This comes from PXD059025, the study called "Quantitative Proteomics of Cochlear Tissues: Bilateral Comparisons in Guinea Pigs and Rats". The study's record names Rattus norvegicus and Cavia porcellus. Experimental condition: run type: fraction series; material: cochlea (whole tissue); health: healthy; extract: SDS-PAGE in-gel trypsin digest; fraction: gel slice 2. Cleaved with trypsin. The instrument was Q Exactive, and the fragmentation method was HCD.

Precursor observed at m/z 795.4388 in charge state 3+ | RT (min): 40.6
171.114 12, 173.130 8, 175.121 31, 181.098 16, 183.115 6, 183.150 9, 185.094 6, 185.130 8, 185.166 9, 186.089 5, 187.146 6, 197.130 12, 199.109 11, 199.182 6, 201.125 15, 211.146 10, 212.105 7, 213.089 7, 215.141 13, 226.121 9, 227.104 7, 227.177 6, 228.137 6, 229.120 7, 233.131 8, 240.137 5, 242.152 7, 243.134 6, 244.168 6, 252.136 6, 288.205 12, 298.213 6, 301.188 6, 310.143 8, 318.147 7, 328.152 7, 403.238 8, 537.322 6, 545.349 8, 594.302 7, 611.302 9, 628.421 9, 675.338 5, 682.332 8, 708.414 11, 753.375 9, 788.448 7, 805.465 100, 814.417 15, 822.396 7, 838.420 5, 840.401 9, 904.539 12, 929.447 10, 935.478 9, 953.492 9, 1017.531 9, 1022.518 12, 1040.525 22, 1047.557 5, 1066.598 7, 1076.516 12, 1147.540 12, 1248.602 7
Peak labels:
- y1+ +R, 175.12
- y2+ +L, 288.21
- y5+ +GLS, 545.35
- y6+ +Y, 708.41
- y7+ +P, 805.47
- y7++, 403.24
- y8+ +V, 904.54
- b6+, 611.30
- b7+ +A, 682.33
- b8+ +A, 753.38
- b9+ +S, 840.40
- b10+ +I, 953.49
- b11+ +S, 1040.53
- y7-NH3+, 788.45
- b9-H2O+, 822.40
- b10-H2O+, 935.48
- b11-H2O+, 1022.52
- b14-H2O++, 675.34
- internal GL, 171.11
- internal SI-CO, 173.13
- internal PT-H2O, 181.10
- internal SI-H2O, 183.12
- internal SP, 185.09
- internal VP, 197.13
- internal PT, 199.11
- internal SI, 201.13
- internal EL-CO, 215.14
- internal EL, 243.13
- internal PTE-H2O, 310.14
- internal PYG, 318.15
- internal PTE, 328.15
Candidate peptides: {"PGFATHAASISPTELVPYGLSLR": "98%"}
PTMs: none
Molecular formula: C109H170N28O32
Precursor error: +17.2 ppm
Intensity explained: 62%
Protein match: Integrin beta-4 (Itgb4, Q64632)
Taxon: Rattus norvegicus
Measured neutral mass: 2383.295 Da